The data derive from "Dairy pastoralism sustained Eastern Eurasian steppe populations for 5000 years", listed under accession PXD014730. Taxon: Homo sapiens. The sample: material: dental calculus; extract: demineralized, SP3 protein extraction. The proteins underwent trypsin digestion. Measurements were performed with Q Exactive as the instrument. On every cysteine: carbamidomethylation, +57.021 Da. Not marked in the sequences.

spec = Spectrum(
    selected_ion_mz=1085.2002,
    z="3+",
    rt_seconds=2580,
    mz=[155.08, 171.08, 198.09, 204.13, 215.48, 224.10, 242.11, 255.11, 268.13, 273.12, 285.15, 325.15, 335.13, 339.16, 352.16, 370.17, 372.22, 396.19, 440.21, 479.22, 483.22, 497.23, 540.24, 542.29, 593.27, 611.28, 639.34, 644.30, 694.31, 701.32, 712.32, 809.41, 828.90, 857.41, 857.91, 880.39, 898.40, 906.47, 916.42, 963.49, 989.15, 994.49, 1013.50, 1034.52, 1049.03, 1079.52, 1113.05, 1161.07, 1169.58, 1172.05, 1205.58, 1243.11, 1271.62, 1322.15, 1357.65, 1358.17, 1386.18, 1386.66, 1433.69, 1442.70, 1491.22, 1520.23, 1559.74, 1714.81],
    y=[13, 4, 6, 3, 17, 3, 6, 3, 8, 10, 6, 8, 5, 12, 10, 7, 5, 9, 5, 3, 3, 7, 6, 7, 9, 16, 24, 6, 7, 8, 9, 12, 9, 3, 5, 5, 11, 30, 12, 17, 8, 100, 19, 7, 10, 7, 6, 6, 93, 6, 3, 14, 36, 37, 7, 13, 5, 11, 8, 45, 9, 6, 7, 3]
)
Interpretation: GSAGPP[+15.9949]GATGFP[+15.9949]GAAGRVGPP[+15.9949]GPSGNAGPP[+15.9949]GPP[+15.9949]GPAGK [70%]; anything else [30%]
Peak identities: 155.08 (internal-GP); 171.08 (internal-P[+15.9949]G); 198.09 (b3-18); 204.13 (y2); 242.11 (internal-P[+15.9949]GA); 255.11 (b4-18); 268.13 (internal-GPP[+15.9949]); 273.12 (b4); 325.15 (internal-GPP[+15.9949]G); 339.16 (internal-AGPP[+15.9949]); 352.16 (b5-18); 370.17 (b5); 372.22 (y4); 396.19 (internal-P[+15.9949]GPAG); 440.21 (internal-PP[+15.9949]GAT); 483.22 (b6); 497.23 (internal-PP[+15.9949]GATG); 540.24 (b7); 542.29 (y6); 593.27 (b8-18); 611.28 (b8); 639.34 (y7); 694.31 (b9-18); 712.32 (b9); 809.41 (y9); 828.90 (y19^2); 857.41 (y20^2); 857.91 (y20^2+i); 898.40 (b11-18); 906.47 (y10); 916.42 (b11); 963.49 (y11); 1013.50 (y23^2); 1034.52 (y12); 1049.03 (y24^2); 1079.52 (precursor-17^3); 1113.05 (y26^2); 1161.07 (y27-17^2); 1169.58 (y27^2); 1205.58 (y14); 1243.11 (y28^2); 1271.62 (y29^2); 1322.15 (y30^2); 1357.65 (y31^2); 1386.18 (y32^2); 1433.69 (y33-18^2); 1442.70 (y33^2); 1491.22 (y34^2); 1559.74 (y18)